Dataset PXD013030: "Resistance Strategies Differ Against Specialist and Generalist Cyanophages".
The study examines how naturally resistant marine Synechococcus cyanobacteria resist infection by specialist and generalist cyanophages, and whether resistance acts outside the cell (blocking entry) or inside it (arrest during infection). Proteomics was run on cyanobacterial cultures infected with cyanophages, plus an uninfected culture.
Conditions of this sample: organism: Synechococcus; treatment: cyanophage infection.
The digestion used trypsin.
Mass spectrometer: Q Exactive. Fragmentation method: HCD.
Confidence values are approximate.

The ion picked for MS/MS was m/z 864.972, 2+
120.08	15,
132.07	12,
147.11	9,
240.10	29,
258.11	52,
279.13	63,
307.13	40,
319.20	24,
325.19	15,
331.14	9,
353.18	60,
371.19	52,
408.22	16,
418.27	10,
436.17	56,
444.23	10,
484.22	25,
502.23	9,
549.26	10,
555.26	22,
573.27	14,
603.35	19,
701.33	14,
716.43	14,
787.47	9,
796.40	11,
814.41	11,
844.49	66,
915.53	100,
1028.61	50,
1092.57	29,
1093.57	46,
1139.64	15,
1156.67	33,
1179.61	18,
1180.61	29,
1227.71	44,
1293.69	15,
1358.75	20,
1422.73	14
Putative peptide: EQLMAQIAGAINAVATK (prob. 99%)
Molecular formula: C74H129N21O24S; Theoretical neutral mass: 1727.9240 Da; Explained intensity: 66%; Bond coverage: 13 of 16; Precursor neutral mass: 1727.929 Da; Order not fixed by the main ion series: E1-Q2, N12-A13, A15-T16
Annotation: 147.11 (y1); 240.10 (b2-H2O); 258.11 (b2); 319.20 (y3); 331.14 (int MAQ); 353.18 (b3-H2O); 371.19 (b3); 418.27 (y4); 444.23 (int QLMA); 484.22 (b4-H2O); 502.23 (b4); 555.26 (b5-H2O); 573.27 (b5); 603.35 (y6); 701.33 (b6); 716.43 (y7); 787.47 (y8); 796.40 (b7-H2O); 814.41 (b7); 844.49 (y9); 915.53 (y10); 1028.61 (y11); 1139.64 (y12-NH3); 1156.67 (y12); 1227.71 (y13); 1358.75 (y14)